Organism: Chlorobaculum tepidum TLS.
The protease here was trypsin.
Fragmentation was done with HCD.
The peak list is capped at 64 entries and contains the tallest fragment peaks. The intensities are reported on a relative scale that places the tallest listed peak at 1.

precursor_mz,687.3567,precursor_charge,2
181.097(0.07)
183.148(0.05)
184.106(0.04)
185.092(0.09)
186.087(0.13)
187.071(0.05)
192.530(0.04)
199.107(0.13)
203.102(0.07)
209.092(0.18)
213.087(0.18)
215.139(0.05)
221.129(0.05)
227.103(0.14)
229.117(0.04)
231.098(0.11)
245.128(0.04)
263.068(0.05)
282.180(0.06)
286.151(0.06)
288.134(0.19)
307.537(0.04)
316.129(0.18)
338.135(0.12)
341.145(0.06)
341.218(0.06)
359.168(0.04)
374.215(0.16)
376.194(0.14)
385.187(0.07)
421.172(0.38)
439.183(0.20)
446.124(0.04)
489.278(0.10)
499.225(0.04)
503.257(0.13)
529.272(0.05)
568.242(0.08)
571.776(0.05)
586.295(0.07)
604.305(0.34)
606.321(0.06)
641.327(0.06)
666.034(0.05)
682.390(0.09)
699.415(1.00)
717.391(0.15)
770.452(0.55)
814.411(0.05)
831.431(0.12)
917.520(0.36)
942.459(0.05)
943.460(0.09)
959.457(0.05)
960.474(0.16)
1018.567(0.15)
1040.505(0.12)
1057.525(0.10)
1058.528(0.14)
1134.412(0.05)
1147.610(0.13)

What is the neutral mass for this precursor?
It comes to 1372.699 Da, via (m/z − 1.00728) × 2.

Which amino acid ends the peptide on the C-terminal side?
That is arginine (R).

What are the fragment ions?
376.19 -> y3+ +SNR, 489.28 -> y4+ +L, 699.42 -> y6+ +PL, 770.45 -> y7+ +A, 917.52 -> y8+ +F, 1018.57 -> y9+ +T, 1147.61 -> y10+ +E, 227.10 -> b2+ +EP, 359.17 -> y3-NH3+, 682.39 -> y6-NH3+, 209.09 -> b2-H2O+, 338.14 -> b3-H2O+, 439.18 -> b4-H2O+, 199.11 -> a2+, 203.10 -> internal ET-CO, 213.09 -> internal ET-H2O, 231.10 -> internal ET, 282.18 -> internal APL

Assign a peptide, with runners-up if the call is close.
{"EPETFAPLLSNR": 0.99}

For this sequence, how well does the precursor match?
Using the theoretical m/z of 687.3566, one obtains an error of +0.1 ppm.

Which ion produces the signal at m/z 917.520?
That's y8+ at m/z 917.520, in other words the last 8 residues (FAPLLSNR), charge 1+.

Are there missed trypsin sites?
None.